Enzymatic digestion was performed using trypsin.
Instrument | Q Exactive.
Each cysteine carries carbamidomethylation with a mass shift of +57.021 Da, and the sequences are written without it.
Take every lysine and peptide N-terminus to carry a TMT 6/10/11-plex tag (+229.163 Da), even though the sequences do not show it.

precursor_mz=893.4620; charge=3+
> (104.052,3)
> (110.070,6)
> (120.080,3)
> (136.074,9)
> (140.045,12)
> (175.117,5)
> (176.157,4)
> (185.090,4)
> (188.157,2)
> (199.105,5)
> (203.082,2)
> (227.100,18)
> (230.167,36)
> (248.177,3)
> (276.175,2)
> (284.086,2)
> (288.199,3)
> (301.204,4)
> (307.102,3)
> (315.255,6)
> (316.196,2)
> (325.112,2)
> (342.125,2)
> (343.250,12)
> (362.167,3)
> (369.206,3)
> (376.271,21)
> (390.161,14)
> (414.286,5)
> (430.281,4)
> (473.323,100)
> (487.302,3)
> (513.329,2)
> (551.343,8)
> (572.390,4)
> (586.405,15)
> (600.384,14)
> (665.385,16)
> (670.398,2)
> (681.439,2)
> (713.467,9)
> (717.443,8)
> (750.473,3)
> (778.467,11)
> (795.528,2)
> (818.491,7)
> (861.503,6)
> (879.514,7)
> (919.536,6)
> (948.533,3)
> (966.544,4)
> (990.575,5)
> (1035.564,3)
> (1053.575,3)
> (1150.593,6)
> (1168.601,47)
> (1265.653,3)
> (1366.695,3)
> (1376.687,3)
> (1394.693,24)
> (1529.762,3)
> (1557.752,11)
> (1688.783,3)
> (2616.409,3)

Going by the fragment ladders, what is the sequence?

Neutral mass 2677.364 Da (precursor m/z 893.4620, 3+).

y ions read from the C-terminal end; the starting point is water plus a proton (19.018):
y1 376.271: +357.253 = K(+229.16)
y2 473.323: +97.052 = P
y3 586.405: +113.082 = L/I
y4 717.443: +131.038 = M
y5 818.491: +101.048 = T
y6 919.536: +101.045 = T
y7 990.575: +71.039 = A
MH+ minus the last y ion: 1687.80 = unidentified residues

Take a proton (1.007) as the start and read the b series from the N-terminus:
b1 301.204: +300.197 = A with the terminal +229.16
b2 414.286: +113.082 = L/I
b3 551.343: +137.057 = H
b4 665.385: +114.042 = N
b5 778.467: +113.082 = L/I
b6 879.514: +101.047 = T
b7 966.544: +87.030 = S
b8 1053.575: +87.031 = S
b9 1168.601: +115.026 = D
b10 1265.653: +97.052 = P
b11 1394.693: +129.040 = E
b12 1557.752: +163.059 = Y
b13 1688.783: +131.031 = M

The matching sequence is ALHNLTSSDPEYMATTMLPK, which has a calculated mass of 2677.386 Da. Note that the steps do not separate L from I.

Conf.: 99%
What each peak is:
376.271  y1
473.323  y2
586.405  y3
717.443  y4
818.491  y5
919.536  y6
990.575  y7
301.204  b1
414.286  b2
551.343  b3
276.175  b3++
665.385  b4
778.467  b5
879.514  b6
966.544  b7
1053.575  b8
1168.601  b9
1265.653  b10
1394.693  b11
1557.752  b12
1688.783  b13
861.503  b6-H2O
948.533  b7-H2O
1035.564  b8-H2O
1150.593  b9-H2O
1376.687  b11-H2O
750.473  a5
1366.695  a11
1529.762  a12
199.105  internal PE-CO
203.082  internal MA
227.100  internal PE
342.125  internal DPE
390.161  internal PEY
104.052  Imm-M
110.070  Imm-H
136.074  Imm-Y
230.167  intact tag